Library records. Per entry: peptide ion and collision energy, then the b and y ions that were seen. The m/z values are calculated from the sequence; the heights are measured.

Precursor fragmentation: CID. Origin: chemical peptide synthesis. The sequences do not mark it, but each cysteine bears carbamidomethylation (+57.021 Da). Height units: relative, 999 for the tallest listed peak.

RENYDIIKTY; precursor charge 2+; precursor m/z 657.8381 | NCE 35
283.129 150 y2
411.224 180 y3
516.777 30 b8++
524.308 50 y4
563.257 20 b4
567.301 709 b9++
637.392 90 y5
678.284 260 b5
791.368 280 b6
904.452 999 b7
1032.547 559 b8

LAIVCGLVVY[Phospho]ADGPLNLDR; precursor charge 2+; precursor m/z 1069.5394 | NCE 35
397.281 30 b4
403.230 60 y3
517.273 70 y4
557.312 20 b5
614.333 120 b6
630.357 10 y5
656.800 20 y11++
727.410 669 y6
762.877 10 y13++
784.431 719 y7
826.486 539 b8
871.403 180 y15++
899.458 430 y8
920.937 290 y16++
925.554 380 b9
970.495 529 y9
977.479 100 y17++
1012.997 40 y18++
1168.584 280 b10
1213.525 959 y10
1239.621 200 b11
1312.593 999 y11
1354.648 340 b12
1411.662 649 y12
1508.722 20 b14
1524.746 60 y13
1581.767 150 y14
1621.806 50 b15
1735.849 50 b16
1741.798 50 y15
1840.866 10 y16
1848.933 40 b17
1963.960 40 b18

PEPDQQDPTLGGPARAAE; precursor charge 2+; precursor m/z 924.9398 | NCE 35
439.182 40 b4
446.236 20 y4
567.241 30 b5
614.326 30 y6
671.347 50 y7
695.299 20 b6
705.852 30 y14++
728.369 150 y8
780.376 30 b15++
810.326 260 b7
811.892 999 y16++
815.895 30 b16++
841.453 50 y9
851.413 110 b17++
876.413 20 y17++
907.379 30 b8
1008.427 10 b9
1039.553 649 y11
1121.511 40 b10
1154.580 90 y12
1178.532 10 b11
1235.554 10 b12
1282.639 40 y13
1410.697 70 y14
1622.777 40 y16

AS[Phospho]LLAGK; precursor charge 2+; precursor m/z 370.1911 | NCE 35
147.113 150 y1
194.631 50 y4++
204.134 500 y2
239.043 350 b2
251.173 90 y5++
275.171 789 y3
334.673 60 y6++
352.127 999 b3
388.255 509 y4
465.211 969 b4
501.340 450 y5
536.248 130 b5
593.269 130 b6
668.338 60 y6

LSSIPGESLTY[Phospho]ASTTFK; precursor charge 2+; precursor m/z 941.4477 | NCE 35
401.239 10 b4
496.277 10 y4
583.309 10 y5
654.346 30 y6
741.332 999 y13++
797.874 60 y14++
841.390 10 y15++
884.472 10 b9
897.375 30 y7
998.423 50 y8
1111.507 30 y9
1198.539 80 y10
1384.603 20 y12
1481.656 400 y13

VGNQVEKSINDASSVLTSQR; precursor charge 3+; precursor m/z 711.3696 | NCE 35
303.178 60 y2
390.210 340 y3
395.725 20 y7++
399.199 40 b4
421.722 30 b8++
439.241 20 y8++
474.759 40 y9++
478.264 30 b9++
491.257 669 y4
498.267 70 b5
532.273 20 y10++
535.285 70 b10++
589.294 50 y11++
592.799 180 b11++
604.341 999 y5
627.310 120 b6
628.318 230 b12++
645.836 50 y12++
671.833 210 b13++
689.352 170 y13++
703.410 320 y6
715.350 20 b14++
753.400 30 y14++
764.884 360 b15++
790.442 290 y7
817.921 60 y15++
821.426 410 b16++
842.437 50 b8
867.455 60 y16++
871.950 370 b17++
877.474 370 y8
915.466 80 b18++
931.484 50 y17++
948.511 80 y9
955.521 110 b9
979.495 60 b19++
988.506 10 y18++
1063.538 50 y10
1069.564 30 b10
1177.581 50 y11
1184.591 10 b11
1255.628 30 b12
1342.660 10 b13

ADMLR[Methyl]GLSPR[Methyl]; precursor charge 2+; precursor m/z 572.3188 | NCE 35
189.135 20 y1
286.187 20 y2
318.112 20 b3
373.219 20 y3
479.287 999 y8++
486.303 20 y4
543.325 110 y5
601.313 20 b5
771.418 20 b7
858.450 60 b8
955.503 10 b9

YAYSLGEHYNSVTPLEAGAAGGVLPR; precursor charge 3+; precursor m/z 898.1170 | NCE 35
272.172 150 y2
385.256 240 y3
484.324 70 y4
485.203 10 b4
499.275 20 y11++
541.346 350 y5
542.740 110 b9++
598.367 979 y6
599.762 320 b10++
604.343 270 y13++
643.278 20 b11++
655.309 190 b6
669.404 420 y7
692.812 40 b12++
740.441 160 y8
743.336 120 b13++
747.917 20 y16++
784.351 20 b7
791.862 10 b14++
797.463 539 y9
804.939 20 y17++
848.404 70 b15++
868.500 280 y10
886.471 50 y18++
912.926 30 b16++
921.410 10 b8
948.444 260 b17++
955.000 20 y19++
976.955 80 b18++
997.543 140 y11
1012.473 340 b19++
1019.521 20 y20++
1047.992 759 b20++
1076.503 340 b21++
1084.473 30 b9
1105.013 160 b22++
1110.627 40 y12
1154.548 709 b23++
1198.516 50 b10
1207.679 240 y13
1211.090 999 b24++
1259.616 30 b25++
1285.548 20 b11
1308.727 90 y14
1384.617 190 b12
1485.664 210 b13
1695.801 10 b15